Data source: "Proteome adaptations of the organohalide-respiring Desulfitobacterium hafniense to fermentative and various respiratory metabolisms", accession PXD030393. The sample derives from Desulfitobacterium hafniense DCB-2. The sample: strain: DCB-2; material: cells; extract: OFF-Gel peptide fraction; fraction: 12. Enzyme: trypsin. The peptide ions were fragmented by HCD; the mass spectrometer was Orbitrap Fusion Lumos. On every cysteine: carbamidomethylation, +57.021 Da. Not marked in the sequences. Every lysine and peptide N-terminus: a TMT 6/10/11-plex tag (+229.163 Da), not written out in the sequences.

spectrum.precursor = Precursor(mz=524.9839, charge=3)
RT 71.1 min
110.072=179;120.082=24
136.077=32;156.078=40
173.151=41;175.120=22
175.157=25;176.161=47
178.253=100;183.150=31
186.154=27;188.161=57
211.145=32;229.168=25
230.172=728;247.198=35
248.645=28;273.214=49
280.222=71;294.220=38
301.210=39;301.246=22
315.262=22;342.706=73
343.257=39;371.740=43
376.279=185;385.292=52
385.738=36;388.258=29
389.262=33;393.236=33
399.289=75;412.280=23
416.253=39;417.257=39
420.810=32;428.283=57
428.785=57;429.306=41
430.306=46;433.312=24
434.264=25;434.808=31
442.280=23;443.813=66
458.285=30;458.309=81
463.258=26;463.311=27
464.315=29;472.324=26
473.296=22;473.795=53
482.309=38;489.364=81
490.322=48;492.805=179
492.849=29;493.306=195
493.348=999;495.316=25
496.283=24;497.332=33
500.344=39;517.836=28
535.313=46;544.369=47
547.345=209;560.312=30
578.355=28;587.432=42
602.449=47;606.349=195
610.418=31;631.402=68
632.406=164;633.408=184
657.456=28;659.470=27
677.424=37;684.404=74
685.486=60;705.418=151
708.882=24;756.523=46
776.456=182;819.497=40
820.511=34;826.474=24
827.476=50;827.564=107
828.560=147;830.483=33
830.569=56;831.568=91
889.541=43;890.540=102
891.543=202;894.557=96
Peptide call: GFTAVAIHGNK
Posterior probability: 99%
Precursor error: +6.9 ppm
Intensity explained: 30%
Bond coverage: 9 of 10
Source protein: DEAD/DEAH box helicase domain protein (Dhaf_1595, B8FPB9)
Explained peaks:
- 376.279: y1
- 490.322: y2
- 547.345: y3
- 684.404: y4
- 342.706: y4++
- 434.264: b2
- 535.313: b3
- 606.349: b4
- 705.418: b5
- 776.456: b6
- 889.541: b7
- 473.296: y2-NH3
- 416.253: b2-H2O
- 578.355: a4
- 677.424: a5
- 110.072: immonium H
- 120.082: immonium F
- 230.172: whole tag